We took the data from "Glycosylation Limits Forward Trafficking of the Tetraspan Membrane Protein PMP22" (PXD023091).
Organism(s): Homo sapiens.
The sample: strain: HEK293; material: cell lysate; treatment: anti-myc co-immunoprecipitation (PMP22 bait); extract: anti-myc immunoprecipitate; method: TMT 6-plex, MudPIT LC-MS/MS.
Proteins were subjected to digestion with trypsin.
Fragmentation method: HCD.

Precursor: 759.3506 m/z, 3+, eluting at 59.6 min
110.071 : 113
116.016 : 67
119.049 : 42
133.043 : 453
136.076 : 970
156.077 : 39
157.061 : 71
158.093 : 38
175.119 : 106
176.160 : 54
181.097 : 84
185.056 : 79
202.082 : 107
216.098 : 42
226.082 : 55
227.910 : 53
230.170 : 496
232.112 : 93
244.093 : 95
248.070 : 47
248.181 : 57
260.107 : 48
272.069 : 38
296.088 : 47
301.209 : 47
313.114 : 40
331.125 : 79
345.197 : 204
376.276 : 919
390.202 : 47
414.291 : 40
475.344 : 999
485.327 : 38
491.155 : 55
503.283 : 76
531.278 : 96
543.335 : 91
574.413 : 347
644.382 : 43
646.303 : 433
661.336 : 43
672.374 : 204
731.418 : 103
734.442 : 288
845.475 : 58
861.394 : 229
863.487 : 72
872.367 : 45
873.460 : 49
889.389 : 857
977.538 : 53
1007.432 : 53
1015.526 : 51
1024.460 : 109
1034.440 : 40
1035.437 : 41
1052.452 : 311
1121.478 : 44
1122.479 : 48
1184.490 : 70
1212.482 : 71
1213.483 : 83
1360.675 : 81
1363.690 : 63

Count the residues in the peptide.
Residues: 14.

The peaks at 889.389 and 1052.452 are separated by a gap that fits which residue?
The residue matching the gap of 163.063 is tyrosine (Y), residue mass 163.063.

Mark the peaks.
* 376.276 = y1
* 475.344 = y2
* 574.413 = y3
* 734.442 = y4
* 863.487 = y5
* 977.538 = y6
* 345.197 = b1
* 531.278 = b2
* 646.303 = b3
* 889.389 = b5
* 1052.452 = b6
* 1212.482 = b7
* 845.475 = y5-H2O
* 872.367 = b5-NH3
* 1034.440 = b6-H2O
* 503.283 = a2
* 861.394 = a5
* 1024.460 = a6
* 1184.490 = a7
* 202.082 = SN internal
* 216.098 = NE-CO internal
* 226.082 = NE-H2O internal
* 232.112 = C[Carbamidomethyl]V-CO internal
* 244.093 = NE internal
* 248.070 = C[Carbamidomethyl]S internal
* 260.107 = C[Carbamidomethyl]V internal
* 313.114 = SNE-H2O internal
* 331.125 = SNE internal
* 491.155 = C[Carbamidomethyl]SNE internal
* 133.043 = Imm-C(cam)
* 136.076 = Imm-Y
* 230.170 = intact tag
* 1035.437 = b6-H2O M+1
* 1213.483 = b7 M+1

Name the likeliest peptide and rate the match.
[TMT6plex]-DWDNEYC[Carbamidomethyl]SNEC[Carbamidomethyl]VVK[TMT6plex] - 0.99

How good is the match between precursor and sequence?
The error is +0.4 ppm relative to the theoretical m/z of 759.3503.